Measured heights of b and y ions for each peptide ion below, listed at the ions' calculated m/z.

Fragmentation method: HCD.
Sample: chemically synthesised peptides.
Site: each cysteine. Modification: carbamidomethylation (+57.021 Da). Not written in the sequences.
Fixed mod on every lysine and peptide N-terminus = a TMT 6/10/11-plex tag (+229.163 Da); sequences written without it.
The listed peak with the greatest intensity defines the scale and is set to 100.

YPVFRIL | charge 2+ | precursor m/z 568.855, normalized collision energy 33
[132.102:5.00] y1
[245.186:13.00] y2
[372.742:4.00] y6++
[393.234:81.01] b1
[446.766:72.02] b5++
[490.286:4.00] b2
[503.308:14.00] b6++
[548.355:4.00] y4
[589.355:43.99] b3
[736.423:13.00] b4
[744.477:100.00] y6

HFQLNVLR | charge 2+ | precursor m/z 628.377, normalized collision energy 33
[175.119:100.00] y1
[288.203:7.00] y2
[367.229:50.00] b1
[378.224:16.00] b4++
[387.271:5.00] y3
[435.245:81.01] b5++
[484.779:36.01] b6++
[501.314:7.00] y4
[514.298:21.00] b2
[541.321:5.00] b7++
[642.356:18.99] b3
[742.457:18.01] y6
[755.440:12.00] b4
[869.483:27.00] b5
[889.525:68.99] y7
[968.552:24.00] b6
[1081.636:26.00] b7

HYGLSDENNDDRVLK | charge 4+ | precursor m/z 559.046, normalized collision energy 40
[184.118:6.00] b1++
[265.650:12.00] b2++
[287.190:6.00] y5+++
[294.161:54.98] b3++
[350.703:5.00] b4++
[367.229:100.00] b1
[372.768:29.00] y4++
[376.276:66.99] y1
[394.219:5.00] b5++
[430.282:37.01] y5++
[451.732:9.00] b6++
[487.795:7.00] y6++
[489.360:26.00] y2
[530.292:22.00] b2
[544.817:10.00] y7++
[587.314:79.00] b3
[588.428:9.00] y3
[601.838:27.00] y8++
[666.359:28.00] y9++
[700.398:15.00] b4
[723.873:24.00] y10++
[767.389:34.01] y11++
[787.430:4.00] b5
[823.931:6.00] y12++
[852.442:7.00] y13++
[902.457:5.00] b6
[1031.500:4.00] b7

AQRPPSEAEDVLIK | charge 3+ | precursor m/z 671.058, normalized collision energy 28
[293.187:5.00] b3++
[301.207:4.00] b1
[376.276:27.00] y1
[429.266:1.00] b2
[433.756:2.00] b6++
[489.360:26.00] y2
[498.277:15.00] b7++
[533.796:3.00] b8++
[585.367:4.00] b3
[598.317:13.00] b9++
[602.444:21.00] y3
[655.831:100.00] b10++
[701.512:33.01] y4
[705.365:22.00] b11++
[713.903:6.00] y11++
[761.907:22.00] b12++
[816.539:6.00] y5
[818.449:9.00] b13++
[855.983:2.00] y13++
[945.582:2.00] y6
[1016.619:4.00] y7
[1310.654:2.00] b10
[1426.799:1.00] y11

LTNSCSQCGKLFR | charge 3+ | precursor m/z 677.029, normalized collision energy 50
[175.119:100.00] y1
[322.187:18.99] y2
[343.254:79.00] b1
[435.271:10.00] y3
[444.302:58.01] b2
[558.345:71.00] b3
[645.377:32.01] b4
[805.408:11.00] b5
[849.551:5.00] y5
[892.440:5.00] b6
[1009.581:5.00] y6
[1224.672:4.00] y8

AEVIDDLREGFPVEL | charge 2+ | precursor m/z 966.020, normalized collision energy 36
[132.102:2.00] y1
[261.145:6.00] y2
[301.207:46.00] b1
[360.213:2.00] y3
[430.250:93.99] b2
[457.266:30.00] y4
[529.318:52.00] b3
[571.324:12.00] b8++
[604.334:4.00] y5
[635.846:6.00] b9++
[642.402:27.00] b4
[664.356:7.00] b10++
[737.891:13.00] b11++
[757.429:42.99] b5
[786.417:13.00] b12++
[835.951:11.00] b13++
[872.456:91.02] b6
[900.472:21.00] b14++
[946.499:25.00] y8
[985.540:10.00] b7
[1059.583:100.00] y9
[1174.610:26.00] y10
[1289.637:10.00] y11
[1327.706:1.00] b10
[1402.721:11.00] y12
[1474.774:3.00] b11
[1501.790:10.00] y13
[1630.832:6.00] y14